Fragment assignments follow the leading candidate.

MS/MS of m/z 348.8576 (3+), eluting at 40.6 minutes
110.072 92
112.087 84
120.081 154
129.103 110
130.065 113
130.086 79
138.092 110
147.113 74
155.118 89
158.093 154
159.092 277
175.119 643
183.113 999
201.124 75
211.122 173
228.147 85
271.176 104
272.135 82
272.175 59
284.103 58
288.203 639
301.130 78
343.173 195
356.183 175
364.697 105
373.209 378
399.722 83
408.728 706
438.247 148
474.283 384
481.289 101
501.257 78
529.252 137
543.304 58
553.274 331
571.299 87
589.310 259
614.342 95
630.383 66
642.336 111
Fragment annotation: R-NH3 immonium at 112.087, y1-NH3 at 158.093, W immonium at 159.092, y1 at 175.119, a2 at 201.124, int. AR at 228.147, y2-NH3 at 271.176, int. RD at 272.135, y2 at 288.203, int. ARD at 343.173, y5-NH3 2+ at 364.697, y5 2+ at 373.209, y6-H2O 2+ at 399.722, y6 2+ at 408.728, b4-H2O at 438.247, y3 at 474.283, int. ARDW at 529.252, b5-H2O at 553.274, y4-H2O at 571.299, y4 at 589.310
ID: EVARDWLR, probability 0.99
Modifications: none
Matched intensity: 63%
Species: Homo sapiens

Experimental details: Sampled organism(s): Homo sapiens. The proteins were cleaved with trypsin. Fragment ions were generated by HCD.